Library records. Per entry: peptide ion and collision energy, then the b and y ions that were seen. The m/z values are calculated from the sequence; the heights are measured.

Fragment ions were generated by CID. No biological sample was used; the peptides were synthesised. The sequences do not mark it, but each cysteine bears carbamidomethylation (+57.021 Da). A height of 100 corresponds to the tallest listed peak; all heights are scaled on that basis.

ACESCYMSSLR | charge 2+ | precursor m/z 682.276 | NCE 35
<peaks>
232.075|25 = b2,
288.203|10 = y2,
297.157|1 = y5^2+,
361.118|20 = b3,
375.235|31 = y3,
448.150|15 = b4,
462.267|84 = y4,
502.220|2 = y8^2+,
566.742|4 = y9^2+,
593.308|46 = y5,
608.180|14 = b5,
646.757|33 = y10^2+,
756.371|48 = y6,
771.244|18 = b6,
902.284|40 = b7,
916.402|40 = y7,
989.316|18 = b8,
1003.434|91 = y8,
1076.348|5 = b9,
1132.476|100 = y9,
1189.432|12 = b10,
1292.507|1 = y10
</peaks>

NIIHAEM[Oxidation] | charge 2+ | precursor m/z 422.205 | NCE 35
<peaks>
166.053|6 = y1,
228.134|25 = b2,
252.100|1 = y4^2+,
275.161|1 = b5^2+,
295.096|1 = y2,
339.682|2 = b6^2+,
341.218|3 = b3,
365.184|2 = y6^2+,
366.133|3 = y3,
478.277|2 = b4,
503.192|6 = y4,
549.314|2 = b5,
616.276|100 = y5,
678.357|15 = b6,
729.360|1 = y6
</peaks>

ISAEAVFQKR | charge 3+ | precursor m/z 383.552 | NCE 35
<peaks>
175.119|1 = y1,
201.123|7 = b2,
216.140|1 = y3^2+,
272.160|1 = b3,
289.674|1 = y4^2+,
303.214|1 = y2,
339.208|1 = y5^2+,
374.727|2 = y6^2+,
401.203|1 = b4,
431.272|1 = y3,
439.248|4 = y7^2+,
472.240|1 = b5,
474.767|77 = y8^2+,
518.283|100 = y9^2+,
571.309|1 = b6,
578.341|1 = y4,
677.409|1 = y5,
718.377|1 = b7,
748.446|1 = y6,
877.489|1 = y7
</peaks>

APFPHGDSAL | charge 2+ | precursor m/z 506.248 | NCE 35
<peaks>
169.097|7 = b2,
203.139|5 = y2,
290.171|2 = y3,
300.143|1 = y6^2+,
304.153|1 = b6^2+,
316.166|12 = b3,
348.669|1 = y7^2+,
361.666|2 = b7^2+,
405.182|19 = b8^2+,
405.198|19 = y4,
413.218|5 = b4,
422.203|29 = y8^2+,
440.701|79 = b9^2+,
462.219|11 = y5,
470.730|100 = y9^2+,
550.277|18 = b5,
599.278|6 = y6,
607.299|3 = b6,
696.331|42 = y7,
722.326|10 = b7,
809.358|13 = b8,
843.400|33 = y8,
880.395|52 = b9,
940.452|3 = y9
</peaks>

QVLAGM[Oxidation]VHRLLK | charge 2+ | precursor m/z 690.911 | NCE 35
<peaks>
228.134|8 = b2,
260.197|7 = y2,
341.218|13 = b3,
373.281|12 = y3,
383.258|5 = y6^2+,
412.255|4 = b4,
469.277|1 = b5,
485.287|6 = y8^2+,
504.774|9 = b9^2+,
520.805|12 = y9^2+,
529.382|36 = y4,
561.316|48 = b10^2+,
577.347|36 = y10^2+,
616.312|16 = b6,
617.858|100 = b11^2+,
626.882|50 = y11^2+,
666.441|25 = y5,
715.381|4 = b7,
765.509|9 = y6,
852.440|11 = b8,
912.545|4 = y7,
969.566|16 = y8,
1008.541|10 = b9,
1040.603|19 = y9,
1121.625|7 = b10,
1153.687|8 = y10,
1234.709|10 = b11,
1252.756|4 = y11
</peaks>

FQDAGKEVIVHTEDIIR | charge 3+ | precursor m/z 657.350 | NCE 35
<peaks>
201.147|1 = y3^2+,
276.134|14 = b2,
288.203|1 = y2,
324.161|2 = b6^2+,
388.682|1 = b7^2+,
391.161|8 = b3,
401.287|24 = y3,
438.217|3 = b8^2+,
442.235|23 = y7^2+,
462.198|5 = b4,
491.769|8 = y8^2+,
494.759|5 = b9^2+,
516.314|6 = y4,
519.220|5 = b5,
544.293|7 = b10^2+,
548.311|5 = y9^2+,
597.846|16 = y10^2+,
612.822|24 = b11^2+,
645.357|52 = y5,
662.367|2 = y11^2+,
663.346|1 = b12^2+,
726.414|7 = y12^2+,
746.404|59 = y6,
754.925|16 = y13^2+,
776.357|14 = b7,
785.381|23 = b14^2+,
790.444|29 = y14^2+,
841.923|7 = b15^2+,
847.957|100 = y15^2+,
875.426|12 = b8,
883.463|33 = y7,
911.987|2 = y16^2+,
982.532|15 = y8,
988.510|15 = b9,
1087.578|19 = b10,
1095.616|8 = y9,
1194.684|3 = y10,
1323.727|2 = y11,
1325.685|1 = b12
</peaks>

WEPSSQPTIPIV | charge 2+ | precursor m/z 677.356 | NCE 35
<peaks>
231.170|1 = y2,
316.129|1 = b2,
328.223|23 = y3,
413.182|1 = b3,
441.307|3 = y4,
500.214|1 = b4,
542.355|3 = y5,
587.246|6 = b5,
639.408|100 = y6,
715.305|86 = b6,
767.466|8 = y7,
812.357|5 = b7,
854.498|1 = y8,
913.405|15 = b8,
941.530|1 = y9,
1026.489|45 = b9,
1038.583|2 = y10,
1123.542|1 = b10,
1236.626|1 = b11
</peaks>

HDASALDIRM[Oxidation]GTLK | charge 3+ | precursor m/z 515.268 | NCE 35
<peaks>
147.113|1 = y1,
181.126|1 = y3^2+,
206.085|1 = b4^2+,
253.093|5 = b2,
260.197|1 = y2,
298.145|1 = b6^2+,
324.130|1 = b3,
355.659|1 = b7^2+,
361.205|1 = y6^2+,
361.245|1 = y3,
411.162|1 = b4,
412.201|1 = b8^2+,
417.747|100 = y7^2+,
418.266|100 = y4,
475.260|1 = y8^2+,
482.199|1 = b5,
490.251|1 = b9^2+,
563.769|1 = b10^2+,
565.301|1 = y5,
567.321|1 = y10^2+,
592.280|1 = b11^2+,
595.283|1 = b6,
610.837|2 = y11^2+,
642.804|4 = b12^2+,
646.356|14 = y12^2+,
699.346|5 = b13^2+,
703.869|18 = y13^2+,
710.310|40 = b7,
721.403|1 = y6,
823.394|1 = b8,
834.487|1 = y7,
949.514|1 = y8,
1062.598|1 = y9
</peaks>

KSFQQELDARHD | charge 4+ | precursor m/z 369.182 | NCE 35
<peaks>
108.571|1 = b2^2+,
134.045|21 = y1,
136.055|3 = y2^2+,
143.073|1 = y3^3+,
166.752|3 = y4^3+,
182.105|2 = b3^2+,
205.094|3 = y5^3+,
214.106|4 = y3^2+,
216.134|5 = b2,
242.789|4 = y6^3+,
246.134|34 = b4^2+,
249.625|65 = y4^2+,
271.104|3 = y2,
307.138|15 = y5^2+,
310.164|26 = b5^2+,
328.490|12 = y8^3+,
363.203|65 = b3,
363.680|65 = y6^2+,
371.176|1 = y9^3+,
374.685|6 = b6^2+,
401.875|7 = b10^3+,
420.199|12 = y10^3+,
427.205|9 = y3,
428.201|100 = y7^2+,
431.227|13 = b7^2+,
449.209|8 = y11^3+,
488.740|37 = b8^2+,
491.261|19 = b4,
492.231|64 = y8^2+,
498.242|24 = y4,
524.259|4 = b9^2+,
556.260|1 = y9^2+,
602.309|3 = b10^2+,
613.269|2 = y5,
619.320|3 = b5,
673.310|1 = y11^2+,
726.353|1 = y6,
748.362|2 = b6,
861.446|1 = b7
</peaks>

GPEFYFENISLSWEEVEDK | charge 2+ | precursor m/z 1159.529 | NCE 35
<peaks>
391.182|5 = y3,
431.193|1 = b4,
490.251|6 = y4,
594.256|5 = b5,
611.285|1 = y10^2+,
619.293|6 = y5,
667.827|1 = y11^2+,
741.324|6 = b6,
748.336|12 = y6,
789.370|1 = y13^2+,
862.904|1 = y14^2+,
870.367|12 = b7,
934.415|26 = y7,
944.436|2 = y15^2+,
984.410|5 = b8,
1017.970|3 = y16^2+,
1021.447|62 = y8,
1082.491|4 = y17^2+,
1097.494|20 = b9,
1134.531|21 = y9,
1184.526|5 = b10,
1221.563|100 = y10,
1297.610|15 = b11,
1334.647|17 = y11,
1384.642|7 = b12,
1448.690|24 = y12,
1570.721|3 = b13,
1577.733|18 = y13,
1699.764|4 = b14,
1724.801|23 = y14,
1828.807|3 = b15,
1887.865|6 = y15,
1927.875|5 = b16
</peaks>